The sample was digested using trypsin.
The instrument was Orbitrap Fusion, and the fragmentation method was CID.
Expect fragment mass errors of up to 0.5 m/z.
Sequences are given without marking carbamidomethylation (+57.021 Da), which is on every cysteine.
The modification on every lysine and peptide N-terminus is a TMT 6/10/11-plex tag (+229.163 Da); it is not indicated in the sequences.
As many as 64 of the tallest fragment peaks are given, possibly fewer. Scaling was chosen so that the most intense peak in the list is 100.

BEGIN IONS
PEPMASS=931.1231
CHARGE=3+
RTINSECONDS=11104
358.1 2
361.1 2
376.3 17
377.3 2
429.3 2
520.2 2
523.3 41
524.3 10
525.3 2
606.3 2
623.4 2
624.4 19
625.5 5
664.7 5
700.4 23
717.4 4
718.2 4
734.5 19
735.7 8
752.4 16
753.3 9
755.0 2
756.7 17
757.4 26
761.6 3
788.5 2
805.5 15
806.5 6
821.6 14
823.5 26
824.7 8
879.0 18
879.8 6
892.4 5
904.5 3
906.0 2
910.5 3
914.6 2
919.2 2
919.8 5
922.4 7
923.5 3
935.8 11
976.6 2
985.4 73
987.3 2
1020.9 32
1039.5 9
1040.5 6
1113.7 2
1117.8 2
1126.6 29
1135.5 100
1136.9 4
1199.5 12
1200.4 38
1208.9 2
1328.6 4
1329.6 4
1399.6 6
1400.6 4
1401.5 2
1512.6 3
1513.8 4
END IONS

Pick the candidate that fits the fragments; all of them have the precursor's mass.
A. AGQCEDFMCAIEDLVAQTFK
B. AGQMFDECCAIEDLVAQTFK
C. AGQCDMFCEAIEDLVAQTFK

The answer is C. The b and y ion matches total 10 for A, 12 for B and 14 for C.

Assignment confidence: 0.99
What each peak is: 376.3 y(1), 377.3 y(1) 13C, 520.2 b(7)++, 523.3 y(2), 524.3 y(2) 13C, 624.4 y(3), 625.5 y(3) 13C, 664.7 b(9)++, 700.4 b(10)++, 734.5 y(4)-H2O, 752.4 y(4), 753.3 y(4) 13C, 756.7 b(11)++, 805.5 y(5)-H2O, 806.5 y(5)-H2O 13C, 821.6 b(12)++, 823.5 y(5), 824.7 y(5) 13C, 879.0 b(13)++, 892.4 b(6), 904.5 y(6)-H2O, 922.4 y(6), 923.5 y(6) 13C, 935.8 b(14)++, 985.4 b(15)++, 1020.9 b(16)++, 1039.5 b(7), 1040.5 b(7) 13C, 1199.5 b(8) or b(19)-H2O++, 1328.6 b(9), 1329.6 b(9) 13C, 1399.6 b(10), 1400.6 b(10) 13C, 1512.6 b(11)